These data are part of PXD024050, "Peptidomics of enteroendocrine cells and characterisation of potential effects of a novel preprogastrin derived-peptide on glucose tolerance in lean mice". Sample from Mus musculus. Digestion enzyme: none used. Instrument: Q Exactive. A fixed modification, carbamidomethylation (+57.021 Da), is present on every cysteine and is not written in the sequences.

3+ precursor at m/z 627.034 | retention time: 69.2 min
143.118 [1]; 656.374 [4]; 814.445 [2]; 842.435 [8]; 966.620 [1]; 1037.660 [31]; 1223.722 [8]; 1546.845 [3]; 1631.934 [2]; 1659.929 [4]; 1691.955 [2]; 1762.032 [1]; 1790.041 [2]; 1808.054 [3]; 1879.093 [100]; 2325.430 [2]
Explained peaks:
- y10, 1037.660
- y12 +GE, 1223.722
- y17, 1808.054
- b6, 656.374
- b8 +GE, 842.435
- b17, 1790.041
- y16-NH3, 1691.955
- b15-NH3, 1546.845
- b16-NH3, 1659.929
- a2, 143.118
- a8, 814.445
- parent, 1879.093
Candidates:
1. AVLRTDGEPRARLGALLA 0.60